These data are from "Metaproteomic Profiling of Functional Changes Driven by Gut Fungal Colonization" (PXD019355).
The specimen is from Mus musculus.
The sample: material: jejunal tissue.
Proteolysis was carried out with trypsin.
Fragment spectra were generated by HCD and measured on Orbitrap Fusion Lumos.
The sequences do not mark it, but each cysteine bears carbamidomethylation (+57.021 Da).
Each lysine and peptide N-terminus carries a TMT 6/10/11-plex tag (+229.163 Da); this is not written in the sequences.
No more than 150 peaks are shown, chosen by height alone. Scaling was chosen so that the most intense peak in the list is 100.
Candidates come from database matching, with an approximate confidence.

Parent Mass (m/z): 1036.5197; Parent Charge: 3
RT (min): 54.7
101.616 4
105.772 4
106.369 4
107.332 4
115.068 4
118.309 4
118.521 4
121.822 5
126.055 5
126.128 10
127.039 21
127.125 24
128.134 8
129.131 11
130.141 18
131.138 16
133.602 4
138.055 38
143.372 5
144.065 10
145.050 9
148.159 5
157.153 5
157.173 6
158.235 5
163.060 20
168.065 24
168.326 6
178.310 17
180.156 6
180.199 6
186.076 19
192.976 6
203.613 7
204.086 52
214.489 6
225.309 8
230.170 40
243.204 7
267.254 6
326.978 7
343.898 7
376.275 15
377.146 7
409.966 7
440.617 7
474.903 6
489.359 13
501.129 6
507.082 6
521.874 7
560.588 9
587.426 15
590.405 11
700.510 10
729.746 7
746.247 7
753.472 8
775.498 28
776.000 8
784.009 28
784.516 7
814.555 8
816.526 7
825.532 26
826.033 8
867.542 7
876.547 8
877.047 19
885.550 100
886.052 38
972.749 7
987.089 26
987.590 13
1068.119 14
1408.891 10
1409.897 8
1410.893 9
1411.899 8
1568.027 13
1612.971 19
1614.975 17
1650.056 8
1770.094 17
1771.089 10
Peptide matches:
- KLN(HexNAc2Hex7)YTLK 0.90
Bonds covered: 6 of 6
Species: Mus musculus
Residues whose order the peaks leave open: none
Assignments:
- 885.550: Y1++
- 204.086: HexNAc oxonium
- 230.170: cleaved tag
- 886.052: Y1++ isotope
- 138.055: HexNAc fragment oxonium
- 784.009: Y0++
- 987.089: Y2++
- 168.065: HexNAc-2H2O oxonium
- 127.125: tag reporter
- 186.076: HexNAc-H2O oxonium
- 130.141: tag reporter
- 1770.094: Y1
- 131.138: tag reporter
- 376.275: y_1
- 587.426: b_1
- 1068.119: Y3++
- 489.359: y_2
- 987.590: Y2++ isotope
- 590.405: y_3
- 129.131: tag reporter
- 700.510: b_2
- 126.128: tag reporter
- 1771.089: Y1 isotope
- 144.065: HexNAc fragment oxonium
- 814.555: b_3
- 753.472: y_4
- 128.134: tag reporter
- 784.516: Y0++ isotope